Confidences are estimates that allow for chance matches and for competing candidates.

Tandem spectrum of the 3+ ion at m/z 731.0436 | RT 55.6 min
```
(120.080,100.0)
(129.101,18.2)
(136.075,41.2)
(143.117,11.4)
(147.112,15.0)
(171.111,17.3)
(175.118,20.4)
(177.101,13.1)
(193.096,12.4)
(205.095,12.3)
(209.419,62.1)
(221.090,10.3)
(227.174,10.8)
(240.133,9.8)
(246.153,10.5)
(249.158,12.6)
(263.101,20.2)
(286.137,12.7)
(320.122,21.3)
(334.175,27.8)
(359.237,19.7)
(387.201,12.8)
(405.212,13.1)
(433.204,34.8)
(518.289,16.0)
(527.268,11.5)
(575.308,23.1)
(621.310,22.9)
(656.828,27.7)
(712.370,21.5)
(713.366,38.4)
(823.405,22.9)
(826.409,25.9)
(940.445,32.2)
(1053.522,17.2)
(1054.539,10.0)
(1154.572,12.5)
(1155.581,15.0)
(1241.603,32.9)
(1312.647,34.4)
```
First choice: LGFDLGYIASTLNNHTDIAR (firm, 99%)
Modified residues: none
Calculated mass: 2190.1069 Da
Precursor mass error: +0.9 ppm
Bond coverage: 15 of 19
Fragment ions:
```
(120.080,100.0) (immonium F)
(129.101,18.2) (?)
(136.075,41.2) (immonium Y)
(143.117,11.4) (a2+)
(147.112,15.0) (?)
(171.111,17.3) (b2+)
(175.118,20.4) (y1+)
(177.101,13.1) (internal GF-CO)
(193.096,12.4) (internal GY-CO)
(205.095,12.3) (internal GF)
(209.419,62.1) (?)
(221.090,10.3) (internal GY)
(227.174,10.8) (?)
(240.133,9.8) (?)
(246.153,10.5) (y2+)
(249.158,12.6) (?)
(263.101,20.2) (internal FD)
(286.137,12.7) (internal DLG)
(320.122,21.3) (internal GFD)
(334.175,27.8) (internal LGY)
(359.237,19.7) (y3+)
(387.201,12.8) (?)
(405.212,13.1) (a4+)
(433.204,34.8) (b4+)
(518.289,16.0) (?)
(527.268,11.5) (y9++)
(575.308,23.1) (y5+)
(621.310,22.9) (y11++)
(656.828,27.7) (y12++)
(712.370,21.5) (y6+)
(713.366,38.4) (y13++)
(823.405,22.9) (y15++)
(826.409,25.9) (y7+)
(940.445,32.2) (y8+)
(1053.522,17.2) (y9+)
(1054.539,10.0) (?)
(1154.572,12.5) (y10+)
(1155.581,15.0) (y10+ 13C)
(1241.603,32.9) (y11+)
(1312.647,34.4) (y12+)
```

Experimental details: The digesting enzyme was trypsin. For these measurements the instrument was Q Exactive HF-X.